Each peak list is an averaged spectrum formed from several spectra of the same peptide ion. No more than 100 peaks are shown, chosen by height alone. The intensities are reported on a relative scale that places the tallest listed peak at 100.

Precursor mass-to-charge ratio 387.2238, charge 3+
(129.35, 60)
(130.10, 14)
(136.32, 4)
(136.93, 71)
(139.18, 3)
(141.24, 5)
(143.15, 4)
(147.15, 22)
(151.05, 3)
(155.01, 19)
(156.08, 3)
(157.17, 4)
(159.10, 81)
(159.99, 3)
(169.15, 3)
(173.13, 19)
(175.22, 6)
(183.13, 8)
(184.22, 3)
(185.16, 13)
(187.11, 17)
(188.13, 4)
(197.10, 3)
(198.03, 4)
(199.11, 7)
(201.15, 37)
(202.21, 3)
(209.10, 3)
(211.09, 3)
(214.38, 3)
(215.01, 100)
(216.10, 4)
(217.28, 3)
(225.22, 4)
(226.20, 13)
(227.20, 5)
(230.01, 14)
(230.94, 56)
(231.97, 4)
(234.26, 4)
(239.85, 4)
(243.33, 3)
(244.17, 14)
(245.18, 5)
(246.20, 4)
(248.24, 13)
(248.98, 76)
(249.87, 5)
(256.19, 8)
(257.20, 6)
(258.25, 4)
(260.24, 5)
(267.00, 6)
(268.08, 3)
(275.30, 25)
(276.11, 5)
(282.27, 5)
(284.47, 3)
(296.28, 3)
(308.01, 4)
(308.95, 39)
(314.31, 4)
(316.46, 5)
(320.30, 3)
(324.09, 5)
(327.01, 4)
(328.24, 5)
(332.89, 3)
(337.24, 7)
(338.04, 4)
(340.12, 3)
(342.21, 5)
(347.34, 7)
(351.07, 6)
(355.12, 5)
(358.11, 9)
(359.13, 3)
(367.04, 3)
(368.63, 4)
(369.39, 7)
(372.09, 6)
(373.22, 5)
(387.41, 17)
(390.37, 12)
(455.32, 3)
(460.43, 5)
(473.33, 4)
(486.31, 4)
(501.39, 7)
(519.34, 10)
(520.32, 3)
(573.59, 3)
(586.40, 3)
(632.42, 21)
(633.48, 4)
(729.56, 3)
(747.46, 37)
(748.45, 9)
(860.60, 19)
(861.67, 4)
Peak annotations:
147.15	y1 +K
275.30	y2 +K
390.37	y3 +D
519.34	y4 +E
632.42	y5 +I
747.46	y6 +D
860.60	y7 +I
201.15	b2 +LS
183.13	b2-H2O
173.13	a2
520.32	y4 13C
633.48	y5 13C
748.45	y6 13C
861.67	y7 13C
Likeliest peptide: LSVIDIEDKK
Posterior probability: 0.99
Mods: none
Chemical formula: C51H90N12O18

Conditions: Organism: Zea mays. Precursor fragmentation: HCD. Expect fragment mass errors of up to 0.5 m/z.